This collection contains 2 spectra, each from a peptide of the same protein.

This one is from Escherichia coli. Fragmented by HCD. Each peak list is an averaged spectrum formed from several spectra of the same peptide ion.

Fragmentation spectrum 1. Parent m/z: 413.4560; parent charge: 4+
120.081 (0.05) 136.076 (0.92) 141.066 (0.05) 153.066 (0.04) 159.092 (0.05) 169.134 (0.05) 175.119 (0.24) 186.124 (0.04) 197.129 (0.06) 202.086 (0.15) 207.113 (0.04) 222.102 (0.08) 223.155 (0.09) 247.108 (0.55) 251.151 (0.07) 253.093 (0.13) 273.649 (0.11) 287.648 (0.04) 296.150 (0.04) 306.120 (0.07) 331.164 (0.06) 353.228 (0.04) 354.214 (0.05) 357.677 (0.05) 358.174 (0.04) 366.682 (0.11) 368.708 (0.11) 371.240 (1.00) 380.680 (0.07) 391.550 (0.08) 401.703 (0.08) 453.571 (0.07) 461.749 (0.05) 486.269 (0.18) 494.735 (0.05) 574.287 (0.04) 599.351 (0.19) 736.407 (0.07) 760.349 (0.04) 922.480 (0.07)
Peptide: EYADHIWHIDPVR (prob. 99%)
Peaks accounted for: 136.08 is Y immonium | 159.09 is W immonium | 169.13 is internal PV-CO | 175.12 is y1 | 186.12 is y3^2 | 197.13 is internal PV | 223.16 is internal HI-CO | 251.15 is internal HI | 253.09 is internal DH | 353.23 is y3-H2O | 354.21 is y3-NH3 | 368.71 is y6^2 | 371.24 is y3 | 391.55 is y9^3 | 453.57 is y11^3 | 461.75 is y7^2 | 486.27 is y4 | 574.29 is internal HIWH | 599.35 is y5 | 736.41 is y6

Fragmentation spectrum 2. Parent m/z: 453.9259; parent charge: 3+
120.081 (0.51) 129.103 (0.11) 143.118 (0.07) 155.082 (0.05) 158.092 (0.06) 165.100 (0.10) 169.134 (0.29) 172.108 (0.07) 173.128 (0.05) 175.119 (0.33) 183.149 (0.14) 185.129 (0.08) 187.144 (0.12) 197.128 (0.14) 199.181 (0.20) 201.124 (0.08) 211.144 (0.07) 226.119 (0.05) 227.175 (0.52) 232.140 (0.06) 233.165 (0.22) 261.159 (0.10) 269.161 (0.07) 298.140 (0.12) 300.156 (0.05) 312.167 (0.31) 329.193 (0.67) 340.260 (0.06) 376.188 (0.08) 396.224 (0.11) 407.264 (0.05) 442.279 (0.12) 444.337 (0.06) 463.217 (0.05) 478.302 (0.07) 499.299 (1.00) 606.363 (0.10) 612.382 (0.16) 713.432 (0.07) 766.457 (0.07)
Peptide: FLDSLATLGLPGR (prob. 99%)
Peaks accounted for: 120.08 is F immonium | 155.08 is internal PG | 158.09 is y1-NH3 | 165.10 is y3^2 | 173.13 is internal SL-CO | 175.12 is y1 | 183.15 is internal LP-CO | 185.13 is internal LA | 201.12 is internal SL | 211.14 is internal LP | 232.14 is y2 | 233.17 is a2 | 261.16 is b2 | 312.17 is y3-NH3 | 329.19 is y3 | 376.19 is b3 | 442.28 is y4 | 463.22 is b4 | 499.30 is y5 | 612.38 is y6 | 713.43 is y7 | 766.46 is y8-H2O

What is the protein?
Glycogen phosphorylase (glgP, P0AC86).

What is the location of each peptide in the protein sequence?
FLDSLATLGLPGR (133-145), EYADHIWHIDPVR (802-814).

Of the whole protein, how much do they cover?
Out of 815 residues, 26; that is 3%.